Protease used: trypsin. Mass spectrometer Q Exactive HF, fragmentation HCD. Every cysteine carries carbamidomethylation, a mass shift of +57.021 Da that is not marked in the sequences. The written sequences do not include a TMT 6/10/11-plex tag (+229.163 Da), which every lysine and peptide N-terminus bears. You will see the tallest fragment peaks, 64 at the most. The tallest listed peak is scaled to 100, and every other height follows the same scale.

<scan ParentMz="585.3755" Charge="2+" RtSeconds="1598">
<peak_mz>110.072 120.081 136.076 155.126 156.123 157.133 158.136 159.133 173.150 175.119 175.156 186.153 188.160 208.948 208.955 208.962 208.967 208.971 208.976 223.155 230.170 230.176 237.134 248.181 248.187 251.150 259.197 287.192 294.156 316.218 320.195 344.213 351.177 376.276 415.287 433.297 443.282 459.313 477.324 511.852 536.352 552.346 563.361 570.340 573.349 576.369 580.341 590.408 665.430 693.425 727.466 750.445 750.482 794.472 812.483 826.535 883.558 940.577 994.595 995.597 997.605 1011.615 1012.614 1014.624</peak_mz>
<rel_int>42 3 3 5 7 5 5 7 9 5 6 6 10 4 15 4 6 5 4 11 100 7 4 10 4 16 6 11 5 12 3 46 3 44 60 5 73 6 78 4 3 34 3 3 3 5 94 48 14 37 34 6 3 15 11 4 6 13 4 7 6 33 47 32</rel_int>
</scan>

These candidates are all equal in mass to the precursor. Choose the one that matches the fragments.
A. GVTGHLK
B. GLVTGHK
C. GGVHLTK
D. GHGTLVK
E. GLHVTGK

C
How many b and y ions does each candidate match? 4 for A, 4 for B, 12 for C, 4 for D and 5 for E.

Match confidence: 99%
Assigned peaks: {"110.072": "imm. H", "223.155": "int(HL-CO)", "230.170": "whole tag", "237.134": "int(VH)", "251.150": "int(HL)", "259.197": "a1", "287.192": "b1", "294.156": "int(GVH)", "316.218": "a2", "344.213": "b2", "376.276": "y1", "415.287": "a3", "443.282": "b3", "459.313": "y2-H2O", "477.324": "y2", "552.346": "a4", "576.369": "precursor-H2O++", "580.341": "b4", "590.408": "y3", "665.430": "a5", "693.425": "b5", "727.466": "y4", "794.472": "b6", "826.535": "y5", "883.558": "y6"}